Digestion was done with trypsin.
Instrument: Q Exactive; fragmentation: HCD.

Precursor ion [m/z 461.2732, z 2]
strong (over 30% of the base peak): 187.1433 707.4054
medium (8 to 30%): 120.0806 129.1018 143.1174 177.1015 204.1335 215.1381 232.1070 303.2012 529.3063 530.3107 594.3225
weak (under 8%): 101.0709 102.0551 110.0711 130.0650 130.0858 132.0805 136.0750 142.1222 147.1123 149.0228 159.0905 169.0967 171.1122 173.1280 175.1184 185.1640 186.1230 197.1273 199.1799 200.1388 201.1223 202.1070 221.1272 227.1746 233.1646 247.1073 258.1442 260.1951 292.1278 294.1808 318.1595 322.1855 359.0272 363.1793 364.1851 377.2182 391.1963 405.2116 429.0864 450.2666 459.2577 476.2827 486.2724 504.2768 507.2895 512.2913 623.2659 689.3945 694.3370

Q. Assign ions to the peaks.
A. a2 187.14 | y7 707.41 | b2 215.14 | y6 594.32 | immonium F 120.08 | y2 204.13 | y1-18 129.10 | y3 303.20 | int(SGF) 292.13 | int(IL-28) 199.18 | y1 147.11 | int(LS-28) 173.13 | y5 507.29 | y1-17 130.09 | int(SGFV) 391.20 | int(LS) 201.12 | int(LSGF) 405.21 | y2-18 186.12 | y7-18 689.39 | y4 450.27 | int(IL) 227.17 | b2-18 197.13 | int(LSG) 258.14

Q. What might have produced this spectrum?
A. TILSGFVGK
Certainty: secure
Other candidates: none

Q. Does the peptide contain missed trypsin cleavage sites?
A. There are none.

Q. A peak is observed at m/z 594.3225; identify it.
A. m/z 594.3225 is due to y6, that is, the last 6 residues (SGFVGK), charge 1+.

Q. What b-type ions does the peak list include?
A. b2.

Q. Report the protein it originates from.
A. Formin-B (forB, Q54SP2, Dictyostelium discoideum), residues 928 to 936.